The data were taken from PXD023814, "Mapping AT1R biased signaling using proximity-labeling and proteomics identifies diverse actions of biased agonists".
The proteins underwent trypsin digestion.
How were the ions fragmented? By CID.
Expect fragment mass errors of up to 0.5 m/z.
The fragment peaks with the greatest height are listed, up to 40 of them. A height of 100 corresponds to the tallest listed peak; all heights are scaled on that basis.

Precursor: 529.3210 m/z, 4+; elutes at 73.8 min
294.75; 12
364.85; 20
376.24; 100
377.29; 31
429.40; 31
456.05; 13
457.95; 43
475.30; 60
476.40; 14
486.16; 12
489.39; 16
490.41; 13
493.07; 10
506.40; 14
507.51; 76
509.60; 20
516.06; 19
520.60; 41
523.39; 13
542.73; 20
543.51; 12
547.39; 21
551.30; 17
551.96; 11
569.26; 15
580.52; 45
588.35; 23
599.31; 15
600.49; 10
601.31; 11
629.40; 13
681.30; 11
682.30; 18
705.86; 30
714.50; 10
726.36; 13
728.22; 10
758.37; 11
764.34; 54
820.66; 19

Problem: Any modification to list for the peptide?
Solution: Yes, it has a TMT 6/10/11-plex tag on the N-terminus and a TMT 6/10/11-plex tag on K16.

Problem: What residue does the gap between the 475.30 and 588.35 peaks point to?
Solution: They sit 113.05 apart, and that matches leucine or isoleucine (L/I) (residue mass 113.08).

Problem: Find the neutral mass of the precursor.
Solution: Neutral mass: 2113.255 Da; formula: (m/z − 1.00728) × 4.

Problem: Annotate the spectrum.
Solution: {"376.24": "y1 +K[+229.1629]", "475.30": "y2 +V", "588.35": "y3 +L", "294.75": "y3++", "551.30": "y8++", "601.31": "y9++ +V", "629.40": "y10++ +G", "758.37": "y12++ +EE", "486.16": "b3 +[+229.1629]-AQG", "599.31": "b4 +L", "507.51": "b8++", "542.73": "b9++ +A", "714.50": "b12++ +ETL", "764.34": "b13++ +V", "820.66": "b14++ +L", "429.40": "b6++ or b2", "377.29": "y1 isotope", "476.40": "y2 isotope"}

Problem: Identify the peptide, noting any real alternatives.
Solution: [+229.1629]-AQGLEEGVAETLVLVK[+229.1629] [90%]

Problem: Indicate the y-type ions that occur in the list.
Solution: y1, y2, y3, y8, y9, y10 and y12.